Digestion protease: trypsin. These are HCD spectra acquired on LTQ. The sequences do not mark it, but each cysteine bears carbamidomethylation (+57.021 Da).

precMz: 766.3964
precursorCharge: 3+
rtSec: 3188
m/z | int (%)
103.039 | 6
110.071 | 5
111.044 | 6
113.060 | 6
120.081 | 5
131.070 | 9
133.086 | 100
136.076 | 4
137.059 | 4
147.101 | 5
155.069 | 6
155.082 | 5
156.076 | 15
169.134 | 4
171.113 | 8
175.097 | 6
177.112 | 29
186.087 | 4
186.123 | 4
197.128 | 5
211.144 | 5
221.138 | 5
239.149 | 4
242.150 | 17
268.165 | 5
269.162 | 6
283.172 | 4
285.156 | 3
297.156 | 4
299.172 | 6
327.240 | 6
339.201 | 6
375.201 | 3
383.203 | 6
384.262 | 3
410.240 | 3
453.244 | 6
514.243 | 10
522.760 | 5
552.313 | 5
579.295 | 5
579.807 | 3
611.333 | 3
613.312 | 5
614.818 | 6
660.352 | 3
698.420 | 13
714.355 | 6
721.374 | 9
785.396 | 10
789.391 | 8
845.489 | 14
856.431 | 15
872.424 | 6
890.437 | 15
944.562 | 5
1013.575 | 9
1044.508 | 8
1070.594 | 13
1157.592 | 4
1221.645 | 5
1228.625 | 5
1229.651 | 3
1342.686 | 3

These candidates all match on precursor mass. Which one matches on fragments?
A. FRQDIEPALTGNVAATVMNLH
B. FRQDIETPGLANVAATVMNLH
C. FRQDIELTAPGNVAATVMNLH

B (FRQDIETPGLANVAATVMNLH).

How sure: firm, 99%
Assignments: 110.071 [imm(H)], 120.081 [imm(F)], 156.076 [y1], 242.150 [int(GLA)], 268.165 [int(PGL)], 269.162 [y2], 285.156 [int(ANV)], 299.172 [int(LAN)], 339.201 [int(PGLA)], 383.203 [y3], 453.244 [int(PGLAN)], 514.243 [y4], 522.760 [b9^2+], 552.313 [int(PGLANV)], 579.295 [b10^2+], 613.312 [y5], 614.818 [b11^2+], 660.352 [b5], 714.355 [y6], 721.374 [b13^2+], 785.396 [y7], 789.391 [b6], 856.431 [y8], 872.424 [b7-H2O], 890.437 [b7], 1044.508 [b9], 1157.592 [b10], 1228.625 [b11], 1342.686 [b12]